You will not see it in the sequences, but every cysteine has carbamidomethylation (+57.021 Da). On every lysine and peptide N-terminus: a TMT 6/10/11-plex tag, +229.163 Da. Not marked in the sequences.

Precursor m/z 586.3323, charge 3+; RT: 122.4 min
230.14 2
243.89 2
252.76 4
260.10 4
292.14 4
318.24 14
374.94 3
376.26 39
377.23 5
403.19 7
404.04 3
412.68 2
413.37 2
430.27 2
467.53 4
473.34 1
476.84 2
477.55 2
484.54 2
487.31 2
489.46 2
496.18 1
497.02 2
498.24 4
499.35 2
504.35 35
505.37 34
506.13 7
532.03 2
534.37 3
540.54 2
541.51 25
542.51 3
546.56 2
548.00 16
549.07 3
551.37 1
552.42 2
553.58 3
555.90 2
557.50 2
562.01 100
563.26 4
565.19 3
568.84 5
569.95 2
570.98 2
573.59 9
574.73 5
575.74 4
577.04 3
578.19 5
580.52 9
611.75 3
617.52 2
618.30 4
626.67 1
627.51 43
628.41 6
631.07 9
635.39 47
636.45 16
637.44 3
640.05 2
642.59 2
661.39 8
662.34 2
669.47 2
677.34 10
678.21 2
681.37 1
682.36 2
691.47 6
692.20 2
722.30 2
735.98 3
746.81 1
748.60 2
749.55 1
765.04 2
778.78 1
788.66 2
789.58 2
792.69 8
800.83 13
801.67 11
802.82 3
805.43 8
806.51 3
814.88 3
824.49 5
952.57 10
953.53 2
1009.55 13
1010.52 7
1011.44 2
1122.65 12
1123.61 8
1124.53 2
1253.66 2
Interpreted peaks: {"376.26": "y1", "504.35": "y2", "252.76": "y2^2", "635.39": "y3", "318.24": "y3^2", "805.43": "y5", "661.39": "b4", "824.49": "b5", "952.57": "b6", "476.84": "b6^2", "1009.55": "b7", "1122.65": "b8", "562.01": "b8^2", "1253.66": "b9", "627.51": "b9^2", "691.47": "b10^2", "682.36": "b10-H2O^2", "580.52": "precursor-H2O^3", "377.23": "y1 isotope", "636.45": "y3 isotope", "662.34": "b4 isotope", "953.53": "b6 isotope", "1010.52": "b7 isotope", "1123.61": "b8 isotope"}
First choice: VGFQYQGIMQK
Probability: 99%
Molecular formula: C75[13C]8H131N17[15N]2O20S | Monoisotopic mass: 1755.9748 Da | Mass error: +0.2 ppm | Protein match: YLP motif-containing protein 1 (YLPM1, P49750) | Taxon: Homo sapiens | Order taken from the database: V1-Q4

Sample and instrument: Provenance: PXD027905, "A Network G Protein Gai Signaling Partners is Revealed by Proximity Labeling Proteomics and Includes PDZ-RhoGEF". Sample from Homo sapiens. The digesting enzyme was trypsin. Instrument used: Orbitrap Fusion. Fragmentation used: CID. The fragment scans are low resolution (about ±0.5 m/z).